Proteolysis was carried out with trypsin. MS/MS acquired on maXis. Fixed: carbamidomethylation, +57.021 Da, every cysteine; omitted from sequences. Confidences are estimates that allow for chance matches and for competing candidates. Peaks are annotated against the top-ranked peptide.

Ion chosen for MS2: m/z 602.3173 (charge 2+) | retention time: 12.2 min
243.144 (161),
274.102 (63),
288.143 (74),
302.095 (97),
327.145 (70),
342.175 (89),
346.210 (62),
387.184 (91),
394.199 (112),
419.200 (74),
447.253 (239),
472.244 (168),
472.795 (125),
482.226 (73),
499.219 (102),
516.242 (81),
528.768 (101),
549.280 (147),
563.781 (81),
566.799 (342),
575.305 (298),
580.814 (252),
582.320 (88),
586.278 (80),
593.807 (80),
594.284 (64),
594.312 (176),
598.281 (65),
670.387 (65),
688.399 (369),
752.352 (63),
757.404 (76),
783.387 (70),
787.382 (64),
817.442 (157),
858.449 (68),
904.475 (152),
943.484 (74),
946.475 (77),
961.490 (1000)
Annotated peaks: 346.210 (y3 +QAK) | 447.253 (y4 +T) | 575.305 (y5 +Q) | 688.399 (y6 +L) | 817.442 (y7 +E) | 904.475 (y8 +S) | 961.490 (y9 +G) | 566.799 (y10++ +K[Carbamyl]) | 243.144 (b2 +AK[Carbamyl]) | 516.242 (b5 +GSE) | 670.387 (y6-H2O) | 943.484 (y9-H2O) | 472.244 (y9-H2O++) | 499.219 (b5-NH3) | 593.807 (prec-NH3++) | 274.102 (GSE internal) | 387.184 (GSEL internal)
Proposed sequence: AK[Carbamyl]GSELQTQAK
Match probability: 90%
Competing matches: none
Modifications: carbamylation on K2; Formula: C49H86N16O19; Backbone bonds with an ion: 8 of 10; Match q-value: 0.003; Source protein: Apolipoprotein A-II (APOA2, P81644); Position in protein: 52-62; Observed mass: 1202.620 Da; Order not fixed by the main ion series: Q9-K11